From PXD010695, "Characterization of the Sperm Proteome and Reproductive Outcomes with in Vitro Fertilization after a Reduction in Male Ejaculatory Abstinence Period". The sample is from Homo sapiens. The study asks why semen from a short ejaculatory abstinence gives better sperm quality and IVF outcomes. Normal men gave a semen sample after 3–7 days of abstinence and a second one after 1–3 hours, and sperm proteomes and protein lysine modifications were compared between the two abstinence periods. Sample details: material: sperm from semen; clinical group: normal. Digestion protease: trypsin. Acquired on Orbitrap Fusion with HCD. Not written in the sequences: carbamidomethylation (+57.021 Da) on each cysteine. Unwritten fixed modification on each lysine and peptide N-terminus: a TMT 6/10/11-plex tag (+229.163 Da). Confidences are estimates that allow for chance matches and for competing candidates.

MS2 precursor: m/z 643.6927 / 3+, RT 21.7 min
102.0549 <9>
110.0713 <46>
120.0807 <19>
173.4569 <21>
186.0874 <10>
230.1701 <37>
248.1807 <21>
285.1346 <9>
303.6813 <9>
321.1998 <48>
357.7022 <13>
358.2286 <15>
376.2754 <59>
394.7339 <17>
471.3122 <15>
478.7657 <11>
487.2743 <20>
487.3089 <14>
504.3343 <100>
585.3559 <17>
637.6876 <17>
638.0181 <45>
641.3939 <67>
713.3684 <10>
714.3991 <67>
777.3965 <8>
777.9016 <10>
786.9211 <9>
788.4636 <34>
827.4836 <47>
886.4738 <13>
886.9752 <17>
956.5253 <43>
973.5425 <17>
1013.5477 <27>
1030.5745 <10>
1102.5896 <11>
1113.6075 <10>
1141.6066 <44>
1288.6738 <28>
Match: QINELEGQFHQK (secure)
PTMs: only the fixed ones; Chemical formula: C80[13C]8H139N21[15N]2O25; Backbone bonds with an ion: 11 of 11; Source protein: Basal body-orientation factor 1 (BBOF1, Q8ND07); Location: 124-135; Protein's organism: Homo sapiens; Measured neutral mass: 1928.056 Da
Peak labels: 376.2754 (y1), 504.3343 (y2), 641.3939 (y3), 321.1998 (y3++), 788.4636 (y4), 394.7339 (y4++), 973.5425 (y6), 487.2743 (y6++), 1102.5896 (y7), 358.2286 (b1), 471.3122 (b2), 585.3559 (b3), 714.3991 (b4), 827.4836 (b5), 956.5253 (b6), 1013.5477 (b7), 1141.6066 (b8), 1288.6738 (b9), 713.3684 (b10++), 777.3965 (b11++), 487.3089 (y2-NH3), 478.7657 (y6-NH3++), 1113.6075 (a8), 637.6876 (p-H2O+++), 638.0181 (p-NH3+++), 186.0874 (internal GQ), 285.1346 (internal FH), 102.0549 (Imm-E), 110.0713 (Imm-H), 120.0807 (Imm-F), 230.1701 (intact tag), 777.9016 (b11++ M+1)